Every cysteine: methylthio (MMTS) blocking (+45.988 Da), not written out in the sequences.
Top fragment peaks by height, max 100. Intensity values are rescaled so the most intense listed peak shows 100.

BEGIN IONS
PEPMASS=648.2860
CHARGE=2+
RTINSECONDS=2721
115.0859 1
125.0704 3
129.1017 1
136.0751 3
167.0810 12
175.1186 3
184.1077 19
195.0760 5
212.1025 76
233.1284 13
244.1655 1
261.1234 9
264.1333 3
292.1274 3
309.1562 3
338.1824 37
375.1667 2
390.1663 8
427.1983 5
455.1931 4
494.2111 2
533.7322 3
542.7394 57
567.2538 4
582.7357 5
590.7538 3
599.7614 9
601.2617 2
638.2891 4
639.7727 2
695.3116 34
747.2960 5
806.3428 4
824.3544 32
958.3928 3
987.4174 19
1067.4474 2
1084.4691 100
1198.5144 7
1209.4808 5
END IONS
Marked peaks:
* 175.1186 = y1
* 338.1824 = y2
* 567.2538 = y4
* 638.2891 = y5
* 695.3116 = y6
* 824.3544 = y7
* 987.4174 = y8
* 494.2111 = y8^2
* 1084.4691 = y9
* 542.7394 = y9^2
* 1198.5144 = y10
* 599.7614 = y10^2
* 212.1025 = b2
* 309.1562 = b3
* 601.2617 = b5
* 958.3928 = b9
* 806.3428 = y7-H2O
* 1067.4474 = y9-NH3
* 533.7322 = y9-H2O^2
* 590.7538 = y10-H2O^2
* 195.0760 = b2-NH3
* 292.1274 = b3-NH3
* 455.1931 = b4-NH3
* 184.1077 = a2
* 639.7727 = p-NH3^2
* 233.1284 = internal PY-CO
* 261.1234 = internal PY
* 375.1667 = internal NPY
* 390.1663 = internal PYE
* 136.0751 = imm Y
Proposed sequence: PNPYEGANDYR - confident
PTMs: none | Molecular formula: C56H78N16O20 | Theoretical neutral mass: 1294.5578 Da | Matched intensity: 92% | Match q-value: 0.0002 | Organism: Heligmosomoides polygyrus | Neutral mass: 1294.557 Da | Residues the ladder does not order: N8-D9

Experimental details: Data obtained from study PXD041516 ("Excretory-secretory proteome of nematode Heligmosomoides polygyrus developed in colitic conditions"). The analysed material came from Heligmosomoides polygyrus bakeri. Conditions of this sample: material: excretory-secretory products; time: L4 stage (6 days post infection). The digestion used trypsin. The data come from LTQ Orbitrap Elite.